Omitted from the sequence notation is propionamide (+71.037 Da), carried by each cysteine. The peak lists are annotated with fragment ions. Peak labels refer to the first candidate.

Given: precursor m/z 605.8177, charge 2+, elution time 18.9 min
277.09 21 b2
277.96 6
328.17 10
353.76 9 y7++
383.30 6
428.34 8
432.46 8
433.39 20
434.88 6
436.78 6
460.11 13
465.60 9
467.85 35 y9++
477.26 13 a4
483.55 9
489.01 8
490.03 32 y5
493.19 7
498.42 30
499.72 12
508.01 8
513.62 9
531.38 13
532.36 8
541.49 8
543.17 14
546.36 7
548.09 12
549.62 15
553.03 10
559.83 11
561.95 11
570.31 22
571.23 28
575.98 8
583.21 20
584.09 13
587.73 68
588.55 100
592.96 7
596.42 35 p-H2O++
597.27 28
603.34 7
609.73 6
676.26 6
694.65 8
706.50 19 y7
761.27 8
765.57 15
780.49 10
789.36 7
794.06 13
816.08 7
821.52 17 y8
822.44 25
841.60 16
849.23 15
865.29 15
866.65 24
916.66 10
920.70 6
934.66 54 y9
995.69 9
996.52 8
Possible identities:
* LYLDTDKGASK [very strong]
Modified residues: none
Monoisotopic mass: 1209.6241 Da
Error: -2.7 ppm
Explained intensity: 23%
Cleavages seen: 4 of 10
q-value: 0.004
From protein: Cobalamin synthesis protein P47K (CPZ25_018440, A0A4P9CC71)
Protein positions: 273-283
Protein's organism: Eubacterium maltosivorans
Neutral mass: 1209.621 Da
Stretches of unproven order: L1-Y2, T5-D6, K7-K11

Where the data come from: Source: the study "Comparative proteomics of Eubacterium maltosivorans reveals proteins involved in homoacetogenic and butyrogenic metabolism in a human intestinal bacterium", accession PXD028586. The sample analysed here came from Eubacterium maltosivorans. Eubacterium maltosivorans, a human intestinal acetogen, was grown on lactate plus acetate, on H2/CO2, or on glucose to find proteins involved in lactate use and in the Wood-Ljungdahl pathway. Cell proteomes from each growth condition (three biological replicates each) were compared. Conditions of this sample: material: cells; time: late exponential phase. Proteins were cut into peptides with trypsin. Peptides were fragmented with CID and the spectra were recorded on LTQ Orbitrap. The fragment scans are low resolution (about ±0.5 m/z).